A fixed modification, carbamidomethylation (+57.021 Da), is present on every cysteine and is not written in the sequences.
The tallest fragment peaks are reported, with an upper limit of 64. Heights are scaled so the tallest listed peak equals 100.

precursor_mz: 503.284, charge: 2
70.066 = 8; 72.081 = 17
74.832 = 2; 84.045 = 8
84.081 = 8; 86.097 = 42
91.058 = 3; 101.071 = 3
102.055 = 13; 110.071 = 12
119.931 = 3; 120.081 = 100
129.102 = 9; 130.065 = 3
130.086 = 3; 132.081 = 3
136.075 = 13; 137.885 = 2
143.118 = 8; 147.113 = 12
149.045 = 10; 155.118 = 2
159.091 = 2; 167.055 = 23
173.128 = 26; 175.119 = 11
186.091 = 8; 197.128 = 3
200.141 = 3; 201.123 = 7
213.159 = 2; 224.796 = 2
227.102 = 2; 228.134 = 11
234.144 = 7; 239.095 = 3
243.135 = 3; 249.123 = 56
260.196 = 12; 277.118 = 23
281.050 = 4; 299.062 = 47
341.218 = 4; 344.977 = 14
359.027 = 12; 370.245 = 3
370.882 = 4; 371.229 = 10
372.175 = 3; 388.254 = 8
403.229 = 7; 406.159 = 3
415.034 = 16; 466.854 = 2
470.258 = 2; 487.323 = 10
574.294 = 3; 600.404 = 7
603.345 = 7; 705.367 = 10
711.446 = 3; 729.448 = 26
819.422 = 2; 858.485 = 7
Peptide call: FEELVQLK
Conf.: almost certain, 99%
PTMs: none
Elemental formula: C47H76N10O14
Matched intensity: 58%
Cleavages seen: 7 of 7
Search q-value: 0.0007
Source protein: Clathrin heavy chain (BJF96_g10103, A0A2J8E1J3)
Protein's organism: Verticillium dahliae
Neutral mass: 1004.553 Da
Order not fixed by the main ion series: none
Fragment annotation:
70.066 = 8 n/a; 72.081 = 17 immonium V
74.832 = 2 n/a; 84.045 = 8 immonium E-H2O
84.081 = 8 immonium K-NH3; 86.097 = 42 immonium L/I
91.058 = 3 n/a; 101.071 = 3 immonium Q
102.055 = 13 immonium E; 110.071 = 12 n/a
119.931 = 3 n/a; 120.081 = 100 immonium F
129.102 = 9 y1-H2O; 130.065 = 3 n/a
130.086 = 3 y1-NH3; 132.081 = 3 n/a
136.075 = 13 n/a; 137.885 = 2 n/a
143.118 = 8 n/a; 147.113 = 12 y1
149.045 = 10 n/a; 155.118 = 2 n/a
159.091 = 2 n/a; 167.055 = 23 n/a
173.128 = 26 n/a; 175.119 = 11 n/a
186.091 = 8 n/a; 197.128 = 3 n/a
200.141 = 3 internal VQ-CO; 201.123 = 7 n/a
213.159 = 2 internal LV; 224.796 = 2 n/a
227.102 = 2 n/a; 228.134 = 11 internal VQ
234.144 = 7 n/a; 239.095 = 3 n/a
243.135 = 3 internal EL; 249.123 = 56 a2
260.196 = 12 y2; 277.118 = 23 b2
281.050 = 4 n/a; 299.062 = 47 n/a
341.218 = 4 internal LVQ; 344.977 = 14 n/a
359.027 = 12 n/a; 370.245 = 3 y3-H2O
370.882 = 4 n/a; 371.229 = 10 y3-NH3
372.175 = 3 internal EEL; 388.254 = 8 y3
403.229 = 7 n/a; 406.159 = 3 b3
415.034 = 16 n/a; 466.854 = 2 n/a
470.258 = 2 internal ELVQ; 487.323 = 10 y4
574.294 = 3 n/a; 600.404 = 7 y5
603.345 = 7 n/a; 705.367 = 10 n/a
711.446 = 3 n/a; 729.448 = 26 y6
819.422 = 2 n/a; 858.485 = 7 y7

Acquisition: Taxon: Verticillium dahliae JR2. Recorded for this sample: strain: JR2; material: mycelium; medium: simulated xylem medium; time: 2 days; extract: GFP pull-down eluate. Protease used: trypsin. MS instrument: Q Exactive HF. Multiply charged fragments may be listed at their singly charged m/z, since the data were charge-deconvoluted.